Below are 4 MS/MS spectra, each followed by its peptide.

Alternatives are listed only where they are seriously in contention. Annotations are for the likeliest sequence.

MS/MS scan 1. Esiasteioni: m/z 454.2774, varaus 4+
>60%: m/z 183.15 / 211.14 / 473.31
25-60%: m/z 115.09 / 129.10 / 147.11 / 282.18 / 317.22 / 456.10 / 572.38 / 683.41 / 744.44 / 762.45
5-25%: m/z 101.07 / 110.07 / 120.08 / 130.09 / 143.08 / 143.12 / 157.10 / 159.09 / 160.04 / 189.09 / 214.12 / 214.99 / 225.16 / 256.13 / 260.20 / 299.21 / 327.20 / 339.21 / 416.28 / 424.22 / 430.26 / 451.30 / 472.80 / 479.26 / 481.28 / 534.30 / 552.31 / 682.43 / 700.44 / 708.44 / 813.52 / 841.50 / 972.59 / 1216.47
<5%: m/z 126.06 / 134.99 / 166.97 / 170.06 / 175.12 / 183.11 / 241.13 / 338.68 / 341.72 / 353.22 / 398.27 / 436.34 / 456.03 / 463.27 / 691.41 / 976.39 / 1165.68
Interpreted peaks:
- 101.07: Q immonium
- 115.09: a2
- 129.10: y1-H2O
- 130.09: y1-NH3
- 143.08: b2
- 147.11: y1
- 214.12: int GVG
- 256.13: int PGT
- 260.20: y2
- 282.18: int APL
- 299.21: y3-H2O
- 317.22: y3
- 327.20: int GVGL
- 353.22: b4
- 398.27: y4-H2O
- 416.28: y4
- 473.31: y5
- 481.28: int PKPGT
- 572.38: y6
- 683.41: y7-NH3
- 700.44: y7
- 813.52: y8
- 1165.68: y12
ID: AAPLAPKPGTPLQVGVGLK 0.99

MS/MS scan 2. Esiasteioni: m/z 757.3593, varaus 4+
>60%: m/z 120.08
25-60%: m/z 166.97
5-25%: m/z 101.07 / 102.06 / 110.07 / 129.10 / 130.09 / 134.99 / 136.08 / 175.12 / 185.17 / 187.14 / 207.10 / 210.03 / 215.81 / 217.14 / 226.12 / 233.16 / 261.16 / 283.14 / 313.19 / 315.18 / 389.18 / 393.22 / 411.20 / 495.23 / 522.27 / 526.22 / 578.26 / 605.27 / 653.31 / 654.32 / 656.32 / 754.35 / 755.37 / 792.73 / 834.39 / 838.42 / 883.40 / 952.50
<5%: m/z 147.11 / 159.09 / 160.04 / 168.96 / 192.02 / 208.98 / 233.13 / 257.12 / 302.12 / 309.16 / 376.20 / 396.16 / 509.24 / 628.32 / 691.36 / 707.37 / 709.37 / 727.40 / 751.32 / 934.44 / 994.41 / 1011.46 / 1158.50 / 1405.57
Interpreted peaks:
- 101.07: Q immonium
- 102.06: E immonium
- 110.07: H immonium
- 120.08: F immonium
- 175.12: y1
- 233.16: a2
- 257.12: int QQ
- 261.16: b2
- 283.14: int PGQ
- 376.20: y3-NH3
- 393.22: y3
- 396.16: int SNGH
- 411.20: int PGQQ
- 522.27: y4
- 526.22: int PGQQD
- 628.32: a6
- 653.31: y5
- 654.32: int PGQQDK
- 656.32: b6
- 754.35: y6
- 755.37: b7
- 838.42: b8-H2O
- 883.40: y7
- 952.50: b9-NH3
- 1011.46: y8
ID: FLSNGHVTIPGQQDKDMFQETMEAFR 0.90

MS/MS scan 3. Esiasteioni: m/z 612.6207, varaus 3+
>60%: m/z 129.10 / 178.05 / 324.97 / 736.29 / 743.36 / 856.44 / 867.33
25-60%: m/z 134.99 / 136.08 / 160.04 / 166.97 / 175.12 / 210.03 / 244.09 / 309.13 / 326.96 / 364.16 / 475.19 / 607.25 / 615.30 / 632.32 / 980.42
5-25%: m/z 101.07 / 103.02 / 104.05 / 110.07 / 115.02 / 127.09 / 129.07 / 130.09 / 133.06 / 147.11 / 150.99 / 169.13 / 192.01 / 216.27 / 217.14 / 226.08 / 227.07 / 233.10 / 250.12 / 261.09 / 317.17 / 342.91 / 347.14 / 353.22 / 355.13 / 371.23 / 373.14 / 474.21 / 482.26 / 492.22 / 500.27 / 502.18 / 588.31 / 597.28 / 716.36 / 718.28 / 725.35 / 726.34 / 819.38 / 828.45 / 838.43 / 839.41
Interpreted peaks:
- 101.07: Q immonium
- 104.05: M immonium
- 129.10: y1-H2O
- 130.09: y1-NH3
- 147.11: y1
- 233.10: y2-NH3
- 244.09: int DQ
- 250.12: y2
- 261.09: int ME
- 347.14: y3-NH3
- 353.22: b3-H2O
- 355.13: int EDQ-H2O
- 364.16: y3
- 371.23: b3
- 373.14: int EDQ
- 474.21: y4-H2O
- 475.19: y4-NH3
- 482.26: b4-H2O
- 492.22: y4
- 500.27: b4
- 502.18: int EEDQ
- 607.25: y5
- 615.30: b5
- 718.28: y6-H2O
- 725.35: b6-H2O
- 736.29: y6
- 743.36: b6
- 828.45: a7
- 838.43: b7-H2O
- 839.41: b7-NH3
- 856.44: b7
- 867.33: y7
- 980.42: y8
ID: KLEEDQIIMEDQNCK 0.90

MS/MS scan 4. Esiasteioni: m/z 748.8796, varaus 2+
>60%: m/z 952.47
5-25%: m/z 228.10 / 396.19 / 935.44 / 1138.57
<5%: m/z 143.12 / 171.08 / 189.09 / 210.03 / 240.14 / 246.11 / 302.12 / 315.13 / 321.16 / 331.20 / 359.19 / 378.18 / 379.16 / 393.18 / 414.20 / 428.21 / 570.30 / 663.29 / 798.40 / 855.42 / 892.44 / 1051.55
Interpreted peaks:
- 171.08: b2-H2O
- 189.09: b2
- 228.10: b3-H2O
- 246.11: b3
- 331.20: a4
- 359.19: b4
- 428.21: y9²⁺
- 570.30: y6
- 798.40: y8
- 855.42: y9
- 935.44: y10-NH3
- 952.47: y10
- 1051.55: y11
- 1138.57: y12
ID: STGISVPGPMGPSGPR 0.99

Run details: The enzyme used for digestion was trypsin. Instrument | Q Exactive HF.